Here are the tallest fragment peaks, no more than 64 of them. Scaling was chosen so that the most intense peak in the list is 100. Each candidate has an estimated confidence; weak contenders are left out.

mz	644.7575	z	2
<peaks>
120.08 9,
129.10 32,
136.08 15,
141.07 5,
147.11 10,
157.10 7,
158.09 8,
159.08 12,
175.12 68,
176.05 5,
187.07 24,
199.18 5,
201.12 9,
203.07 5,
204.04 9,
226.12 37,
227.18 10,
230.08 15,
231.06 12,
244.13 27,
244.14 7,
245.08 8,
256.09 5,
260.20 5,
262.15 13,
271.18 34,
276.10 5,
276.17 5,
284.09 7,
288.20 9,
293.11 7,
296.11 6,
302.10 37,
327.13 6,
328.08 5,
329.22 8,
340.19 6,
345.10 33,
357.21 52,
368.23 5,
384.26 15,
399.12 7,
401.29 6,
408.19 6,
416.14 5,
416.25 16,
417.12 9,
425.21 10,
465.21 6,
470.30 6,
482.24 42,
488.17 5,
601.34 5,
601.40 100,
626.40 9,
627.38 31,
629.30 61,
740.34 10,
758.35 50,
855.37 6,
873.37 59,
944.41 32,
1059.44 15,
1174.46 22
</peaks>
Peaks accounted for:
imm F	120.08
imm Y	136.08
y1-NH3	158.09
internal DA-CO	159.08
y1	175.12
internal DA	187.07
internal DD-CO	203.07
b2	230.08
internal DD	231.06
y2-H2O	244.14
internal DE	245.08
y2	262.15
internal DDA	302.10
b3	345.10
y3-NH3	408.19
b4	416.14
internal DDAD	417.12
y3	425.21
y4-NH3	465.21
y4	482.24
y5	629.30
y6-H2O	740.34
y6	758.35
y7-H2O	855.37
y7	873.37
y8	944.41
y9	1059.44
y10	1174.46
Ranked matches: {"(+43.01)-ADDADEFGYSR": "confident"}
Chemical formula: C53H73N15O23; Theoretical neutral mass: 1287.5004 Da; Mass error: +0.1 ppm; Matched intensity: 54%; Cleavages seen: 10 of 10; Protein: Staphylococcal nuclease domain-containing protein 1 (SND1, Q7KZF4); Location: 900-910; Species: Homo sapiens; Precursor neutral mass: 1287.500 Da; Order not shown by the fragments: none

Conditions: Source organism: Homo sapiens. Sample details: clinical group: histologically normal; time: adult; material: monocytes; extract: basic reversed-phase peptide fractionation; method: basic reversed-phase fractionation, LTQ Orbitrap Elite; fraction: 06. Proteins were cut into peptides with trypsin. Fragmentation by HCD.